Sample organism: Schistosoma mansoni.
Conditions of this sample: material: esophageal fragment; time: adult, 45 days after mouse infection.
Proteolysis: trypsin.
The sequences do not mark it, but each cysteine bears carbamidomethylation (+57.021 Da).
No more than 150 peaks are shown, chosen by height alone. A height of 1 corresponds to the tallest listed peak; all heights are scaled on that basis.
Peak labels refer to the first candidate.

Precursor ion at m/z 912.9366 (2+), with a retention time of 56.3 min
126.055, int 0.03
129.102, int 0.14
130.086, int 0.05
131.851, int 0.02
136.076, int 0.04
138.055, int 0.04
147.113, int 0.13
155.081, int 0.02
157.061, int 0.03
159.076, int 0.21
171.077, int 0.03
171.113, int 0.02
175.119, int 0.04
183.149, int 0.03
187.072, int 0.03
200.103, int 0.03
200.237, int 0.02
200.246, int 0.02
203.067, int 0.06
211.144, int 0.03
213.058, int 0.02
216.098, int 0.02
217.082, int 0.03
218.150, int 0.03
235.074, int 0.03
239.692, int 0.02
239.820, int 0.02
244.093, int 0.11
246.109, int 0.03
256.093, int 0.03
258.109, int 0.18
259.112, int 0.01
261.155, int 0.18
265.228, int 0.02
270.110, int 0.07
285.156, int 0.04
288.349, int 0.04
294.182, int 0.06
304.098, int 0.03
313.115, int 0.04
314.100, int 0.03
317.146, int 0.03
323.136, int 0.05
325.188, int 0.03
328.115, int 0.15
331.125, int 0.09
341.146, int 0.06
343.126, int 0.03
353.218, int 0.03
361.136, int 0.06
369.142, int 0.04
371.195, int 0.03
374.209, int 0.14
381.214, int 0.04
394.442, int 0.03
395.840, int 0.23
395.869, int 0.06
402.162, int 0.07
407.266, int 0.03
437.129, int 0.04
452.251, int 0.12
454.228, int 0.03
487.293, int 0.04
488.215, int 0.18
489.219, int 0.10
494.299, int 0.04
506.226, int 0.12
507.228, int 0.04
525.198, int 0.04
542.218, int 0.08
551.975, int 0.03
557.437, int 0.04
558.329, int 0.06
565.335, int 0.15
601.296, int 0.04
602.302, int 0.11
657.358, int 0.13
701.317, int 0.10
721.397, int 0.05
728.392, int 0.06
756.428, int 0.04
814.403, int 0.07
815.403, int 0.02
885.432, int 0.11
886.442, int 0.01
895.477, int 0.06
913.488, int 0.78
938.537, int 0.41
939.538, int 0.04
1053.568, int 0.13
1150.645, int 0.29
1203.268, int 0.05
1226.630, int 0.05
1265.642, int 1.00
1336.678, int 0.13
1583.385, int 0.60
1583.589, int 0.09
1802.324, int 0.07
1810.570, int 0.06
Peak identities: y1 at 147.113, y2 at 218.150, y3 at 381.214, y4 at 452.251, y5 at 565.335, y6 at 728.392, y8 at 938.537, y9 at 1053.568, y11 at 1265.642, y12 at 1336.678, b2 at 159.076, b3 at 246.109, b4 at 361.136, y1-H2O at 129.102, y1-NH3 at 130.086, b4-H2O at 343.126, b6-H2O at 542.218, internal-SDQ-H2O at 313.115, internal-PDD at 328.115, internal-SDQ at 331.125, internal-PLY at 374.209, internal-ASDQ at 402.162, internal-PLYL at 487.293, internal-PLYLA at 558.329, internal-PDDPLY at 701.317, internal-PLYLAY at 721.397, imm. Y at 136.076, y8 isotope at 939.538
What it could be: {"SASDQAPDDPLYLAYAK": "99%"}
Mods: none
Formula: C81H121N19O29
Calculated mass: 1823.8578 Da
Explained intensity: 41%
Bonds covered: 13 of 16
Observed mass: 1823.859 Da
Order taken from the database: S1-A2, P7-D8, P10-L11